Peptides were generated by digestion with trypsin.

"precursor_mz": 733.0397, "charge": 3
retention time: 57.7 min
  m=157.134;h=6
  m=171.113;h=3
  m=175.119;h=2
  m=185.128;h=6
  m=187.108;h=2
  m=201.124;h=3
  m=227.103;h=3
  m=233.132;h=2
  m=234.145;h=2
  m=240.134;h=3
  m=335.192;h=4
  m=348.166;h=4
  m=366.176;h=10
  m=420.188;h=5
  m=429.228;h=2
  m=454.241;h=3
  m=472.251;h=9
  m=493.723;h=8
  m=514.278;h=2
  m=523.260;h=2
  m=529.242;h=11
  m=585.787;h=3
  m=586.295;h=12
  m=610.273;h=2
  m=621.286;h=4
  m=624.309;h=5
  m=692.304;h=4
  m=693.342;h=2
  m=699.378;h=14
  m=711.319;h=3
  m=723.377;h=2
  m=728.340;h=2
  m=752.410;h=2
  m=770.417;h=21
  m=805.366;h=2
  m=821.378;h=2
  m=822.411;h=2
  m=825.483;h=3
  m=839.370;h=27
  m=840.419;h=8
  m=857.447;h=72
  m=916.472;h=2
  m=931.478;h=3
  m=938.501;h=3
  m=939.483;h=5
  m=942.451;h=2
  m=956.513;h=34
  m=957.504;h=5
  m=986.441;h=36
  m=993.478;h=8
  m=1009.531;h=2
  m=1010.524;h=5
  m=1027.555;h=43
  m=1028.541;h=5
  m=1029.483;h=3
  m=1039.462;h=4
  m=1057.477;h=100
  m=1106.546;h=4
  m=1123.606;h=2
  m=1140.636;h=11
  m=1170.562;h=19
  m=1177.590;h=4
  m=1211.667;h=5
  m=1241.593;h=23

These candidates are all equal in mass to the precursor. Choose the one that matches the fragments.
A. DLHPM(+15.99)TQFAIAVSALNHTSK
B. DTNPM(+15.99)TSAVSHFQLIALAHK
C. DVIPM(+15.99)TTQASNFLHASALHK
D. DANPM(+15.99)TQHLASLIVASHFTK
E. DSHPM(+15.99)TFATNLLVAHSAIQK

Answer: A (DLHPM(+15.99)TQFAIAVSALNHTSK). For the b and y ions, the match counts are 25 for A, 0 for B, 0 for C, 0 for D and 0 for E.

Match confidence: very strong, 99%
Peak annotations: 157.134 (AI-CO internal); 171.113 (AV internal); 185.128 (AI internal); 187.108 (VS internal); 201.124 (a2); 234.145 (y2); 335.192 (y3); 348.166 (b3-H2O); 366.176 (b3); 420.188 (b7^2); 429.228 (y8^2); 454.241 (y4-H2O); 472.251 (y4); 493.723 (b8^2); 514.278 (y10^2); 529.242 (b9^2); 585.787 (b10^2); 586.295 (y5); 692.304 (PM(+15.99)TQFA internal); 699.378 (y6); 711.319 (b6); 752.410 (y7-H2O); 770.417 (y7); 839.370 (b7); 840.419 (y8-NH3); 857.447 (y8); 916.472 (y17^2); 938.501 (y9-H2O); 939.483 (y9-NH3); 956.513 (y9); 986.441 (b8); 993.478 (b9-CH4SO); 1009.531 (y10-H2O); 1010.524 (y10-NH3); 1027.555 (y10); 1029.483 (a9); 1039.462 (b9-H2O); 1057.477 (b9); 1123.606 (y11-NH3); 1140.636 (y11); 1170.562 (b10); 1211.667 (y12); 1241.593 (b11)